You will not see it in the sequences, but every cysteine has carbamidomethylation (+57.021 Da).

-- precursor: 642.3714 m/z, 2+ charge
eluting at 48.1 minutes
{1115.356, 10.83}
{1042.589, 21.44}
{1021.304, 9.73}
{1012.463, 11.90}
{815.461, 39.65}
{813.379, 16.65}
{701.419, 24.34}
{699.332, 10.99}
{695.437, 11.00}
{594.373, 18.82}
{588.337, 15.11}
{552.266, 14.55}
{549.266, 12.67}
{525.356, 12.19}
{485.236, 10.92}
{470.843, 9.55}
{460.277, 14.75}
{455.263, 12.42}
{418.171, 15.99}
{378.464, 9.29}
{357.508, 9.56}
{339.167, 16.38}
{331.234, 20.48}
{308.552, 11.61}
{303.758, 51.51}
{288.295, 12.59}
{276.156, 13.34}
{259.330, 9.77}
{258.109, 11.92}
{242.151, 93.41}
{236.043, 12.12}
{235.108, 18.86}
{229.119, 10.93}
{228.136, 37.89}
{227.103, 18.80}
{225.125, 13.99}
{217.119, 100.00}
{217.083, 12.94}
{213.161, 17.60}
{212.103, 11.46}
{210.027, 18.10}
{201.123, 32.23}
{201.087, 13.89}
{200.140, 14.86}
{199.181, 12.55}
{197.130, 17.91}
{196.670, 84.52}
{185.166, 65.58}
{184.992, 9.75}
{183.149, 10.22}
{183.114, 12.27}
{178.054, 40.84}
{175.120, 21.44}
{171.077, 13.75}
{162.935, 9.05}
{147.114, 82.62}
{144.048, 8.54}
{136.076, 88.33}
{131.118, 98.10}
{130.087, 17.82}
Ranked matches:
1. LQNLNLQEALK [almost certain, 99%]
Modified residues: none; Elemental formula: C56H98N16O18; Monoisotopic mass: 1282.7245 Da; Error: +2.9 ppm; Cleavages seen: 7 of 10; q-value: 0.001; Protein: Oxidized low-density lipoprotein receptor 1 (OLR1, F6U8T5); Position in protein: 117-127; Taxon: Equus caballus; Observed mass: 1282.728 Da; Order not fixed by the main ion series: L1-Q2, N3-L4, A9-L10
Assignments: 147.11 [y1], 331.23 [y3], 460.28 [y4], 588.34 [y5], 701.42 [y6], 815.46 [y7], 1042.59 [y9], 242.15 [b2], 130.09 [y1-NH3], 225.13 [b2-NH3], 339.17 [b3-NH3], 455.26 [int. NLNL], 485.24 [int. NLQE]

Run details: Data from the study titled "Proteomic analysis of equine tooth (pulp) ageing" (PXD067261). The sample was prepared from Equus caballus. Experimental condition: material: dental pulp of cheek tooth; extract: guanidine hydrochloride extract. The digesting enzyme was trypsin. These spectra were measured on Q Exactive HF.